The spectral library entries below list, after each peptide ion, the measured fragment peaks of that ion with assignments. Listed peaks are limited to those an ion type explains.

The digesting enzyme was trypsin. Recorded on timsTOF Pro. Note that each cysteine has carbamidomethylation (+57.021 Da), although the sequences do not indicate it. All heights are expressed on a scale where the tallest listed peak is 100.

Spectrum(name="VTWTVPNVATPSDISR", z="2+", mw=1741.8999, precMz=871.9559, ions=[
    (270.1202,3,"int. TW-18"),
    (288.1322,1,"int. TW"),
    (311.1686,1,"int. VPN"),
    (369.1903,6,"b3-18"),
    (375.2330,2,"y3"),
    (387.2021,3,"b3"),
    (460.2503,2,"a4"),
    (470.2365,28,"b4-18"),
    (483.2518,1,"int. PNVAT"),
    (488.2476,14,"b4"),
    (559.3209,5,"a5"),
    (569.3053,28,"b5-18"),
    (587.3143,9,"b5"),
    (674.3436,12,"y6"),
    (763.3756,2,"y14-17(2+)"),
    (775.3911,6,"y7"),
    (846.4245,12,"y8"),
    (879.4737,1,"b8-18"),
    (897.4748,2,"b8"),
    (945.4940,3,"y9"),
    (1059.5374,3,"y10"),
    (1156.5900,100,"y11"),
    (1255.6572,10,"y12"),
    (1356.7065,2,"y13"),
    (1357.7177,2,"y13+i"),
    (1542.7802,6,"y14")
])
Assignment confidence: 0.99

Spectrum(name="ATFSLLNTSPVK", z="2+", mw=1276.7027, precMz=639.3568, ions=[
    (302.1488,16,"b3-18"),
    (320.1596,22,"b3"),
    (407.1946,11,"b4"),
    (412.2520,8,"y4-18"),
    (430.2587,18,"y4"),
    (502.2591,8,"b5-18"),
    (520.2718,9,"b5"),
    (531.3059,14,"y5"),
    (645.3532,76,"y6"),
    (758.4343,91,"y7"),
    (871.5229,64,"y8"),
    (958.5504,100,"y9"),
    (1032.5463,28,"b10"),
    (1087.6024,8,"y10-18"),
    (1105.6320,24,"y10"),
    (1206.6825,9,"y11")
])
Assignment confidence: 0.99

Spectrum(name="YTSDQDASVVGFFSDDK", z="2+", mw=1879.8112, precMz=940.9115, ions=[
    (377.1635,3,"y3"),
    (464.1938,3,"y4"),
    (467.1736,6,"b4"),
    (595.2356,6,"b5"),
    (611.2618,33,"y5"),
    (692.2546,4,"b6-18"),
    (710.2592,20,"b6"),
    (763.2824,6,"b7-18"),
    (781.2977,10,"b7"),
    (799.8528,3,"y15-18(2+)"),
    (815.3521,64,"y7"),
    (850.3156,3,"b8-18"),
    (868.3148,5,"b8"),
    (914.4202,34,"y8"),
    (931.8917,8,"prec-18(2+)"),
    (949.3829,7,"b9-18"),
    (967.3985,3,"b9"),
    (968.3933,3,"b9+i"),
    (1013.4893,30,"y9"),
    (1048.4563,6,"b10-18"),
    (1066.4679,4,"b10"),
    (1100.5245,10,"y10"),
    (1171.5616,12,"y11"),
    (1286.5785,10,"y12"),
    (1616.6986,15,"y15"),
    (1717.7479,7,"y16"),
    (1880.8054,100,"prec")
])
Assignment confidence: 0.99

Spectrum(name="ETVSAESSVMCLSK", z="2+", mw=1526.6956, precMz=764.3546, ions=[
    (312.1541,15,"b3-18"),
    (330.1636,5,"b3"),
    (347.2220,6,"y3"),
    (399.1861,21,"b4-18"),
    (417.1937,10,"b4"),
    (470.2192,21,"b5-18"),
    (507.2561,15,"y4"),
    (512.2297,6,"y9-17(2+)"),
    (599.2667,22,"b6-18"),
    (638.2949,42,"y5"),
    (649.3034,7,"y12(2+)"),
    (686.2999,6,"b7-18"),
    (737.3701,28,"y6"),
    (755.3487,6,"prec-18(2+)"),
    (824.3954,42,"y7"),
    (872.3994,14,"b9-18"),
    (911.4266,100,"y8"),
    (1022.4482,12,"y9-18"),
    (1040.4684,69,"y9"),
    (1111.5094,50,"y10"),
    (1198.5389,81,"y11")
])
Assignment confidence: 0.99

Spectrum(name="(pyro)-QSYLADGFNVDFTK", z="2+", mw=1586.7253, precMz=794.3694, ions=[
    (248.1564,7,"y2"),
    (329.1446,3,"int. NVD"),
    (334.1370,8,"a3"),
    (344.1210,12,"b3-18"),
    (362.1323,17,"b3"),
    (395.2262,15,"y3"),
    (434.1641,3,"int. DGFN"),
    (447.2213,29,"a4"),
    (475.2157,52,"b4"),
    (492.2405,2,"y4-18"),
    (510.2521,35,"y4"),
    (546.2510,15,"b5"),
    (591.3103,3,"y5-18"),
    (609.3211,23,"y5"),
    (643.2703,4,"b6-18"),
    (661.2795,8,"b6"),
    (705.3535,5,"y6-18"),
    (718.2961,14,"b7"),
    (723.3635,37,"y6"),
    (870.4297,14,"y7"),
    (909.4349,6,"y8-18"),
    (927.4526,57,"y8"),
    (1024.4661,14,"y9-18"),
    (1042.4784,100,"y9"),
    (1095.5088,15,"y10-18"),
    (1113.5178,68,"y10")
])
Assignment confidence: 0.99